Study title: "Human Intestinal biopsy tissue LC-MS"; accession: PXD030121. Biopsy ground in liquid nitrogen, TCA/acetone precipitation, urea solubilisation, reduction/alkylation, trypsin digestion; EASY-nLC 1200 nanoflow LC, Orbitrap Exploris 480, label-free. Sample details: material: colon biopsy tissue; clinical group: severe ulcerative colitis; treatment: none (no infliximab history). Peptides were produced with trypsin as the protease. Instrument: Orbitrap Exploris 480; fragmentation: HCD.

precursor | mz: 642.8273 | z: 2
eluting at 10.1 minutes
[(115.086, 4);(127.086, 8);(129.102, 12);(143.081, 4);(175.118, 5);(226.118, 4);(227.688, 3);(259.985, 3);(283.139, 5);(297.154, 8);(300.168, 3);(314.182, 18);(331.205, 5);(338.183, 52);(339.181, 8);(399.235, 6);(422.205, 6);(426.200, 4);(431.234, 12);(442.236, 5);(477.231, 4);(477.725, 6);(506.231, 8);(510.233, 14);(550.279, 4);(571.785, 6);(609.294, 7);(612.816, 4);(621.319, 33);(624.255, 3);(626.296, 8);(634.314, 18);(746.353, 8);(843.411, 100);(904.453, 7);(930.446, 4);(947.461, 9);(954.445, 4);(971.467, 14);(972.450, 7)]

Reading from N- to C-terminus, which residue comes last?
Arginine [R].

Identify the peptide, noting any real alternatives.
AAK[Carbamyl]QPHVGDYR
Match probability: 90%
Also possible: -

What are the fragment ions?
- 843.41: y7
- 338.18: y2
- 314.18: b3
- 634.31: precursor-NH3^2+
- 971.47: y8
- 510.23: y4
- 947.46: b9
- 297.15: b3-NH3
- 506.23: int. PHVGD
- 746.35: y6
- 609.29: y5
- 477.73: y8-NH3^2+
- 571.79: y9^2+
- 422.21: y7^2+
- 175.12: y1
- 442.24: b4
- 115.09: a2
- 143.08: b2
- 477.23: y8-H2O^2+
- 954.45: y8-NH3
- 226.12: int. QP
- 930.45: b9-NH3

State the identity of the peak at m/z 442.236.
At m/z 442.236 the ion is b4, which denotes the first 4 residues (AAKQ), charge 1+.

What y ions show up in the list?
y1, y2, y4, y5, y6, y7, y8 and y9.